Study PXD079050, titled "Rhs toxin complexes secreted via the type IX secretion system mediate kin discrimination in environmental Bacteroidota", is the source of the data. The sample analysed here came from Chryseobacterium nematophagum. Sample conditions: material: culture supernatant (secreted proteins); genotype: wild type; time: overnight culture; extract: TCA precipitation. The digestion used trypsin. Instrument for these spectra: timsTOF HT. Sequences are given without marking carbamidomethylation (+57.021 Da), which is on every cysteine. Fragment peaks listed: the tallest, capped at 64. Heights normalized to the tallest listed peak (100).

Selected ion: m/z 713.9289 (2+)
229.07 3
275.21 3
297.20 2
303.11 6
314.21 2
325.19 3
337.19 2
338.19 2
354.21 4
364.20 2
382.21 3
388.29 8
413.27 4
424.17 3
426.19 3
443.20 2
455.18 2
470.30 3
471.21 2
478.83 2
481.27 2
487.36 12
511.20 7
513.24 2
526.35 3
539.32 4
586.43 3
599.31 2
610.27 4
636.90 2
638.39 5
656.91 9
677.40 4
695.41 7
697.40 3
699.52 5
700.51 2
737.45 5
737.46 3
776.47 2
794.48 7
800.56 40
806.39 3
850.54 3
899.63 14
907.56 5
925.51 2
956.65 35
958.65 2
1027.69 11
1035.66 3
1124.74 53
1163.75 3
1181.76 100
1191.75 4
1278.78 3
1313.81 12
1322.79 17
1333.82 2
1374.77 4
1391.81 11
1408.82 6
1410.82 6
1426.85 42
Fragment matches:
275.21 → y2+ +KK
388.29 → y3+ +I
487.36 → y4+ +V
586.43 → y5+ +V
699.52 → y6+ +L
800.56 → y7+ +T
899.63 → y8+ +V
956.65 → y9+ +G
478.83 → y9++
1027.69 → y10+ +A
1124.74 → y11+ +P
1181.76 → y12+ +G
656.91 → y13++ +M
303.11 → b3+ +NMG
471.21 → b5+ +PA
1163.75 → y12-H2O+
229.07 → b2-NH3+
511.20 → b6-NH3+
610.27 → b7-NH3+
1426.85 → precursor+
314.21 → int(VTL)
325.19 → int(PAGV)
539.32 → int(PAGVTL)
Rank 1: NMGPAGVTLVVIKK
Estimated confidence: 0.99
Mods: none
Theoretical neutral mass: 1425.8378 Da
Mass error: +3.8 ppm
Taxon: Chryseobacterium nematophagum
Stretches of unproven order: none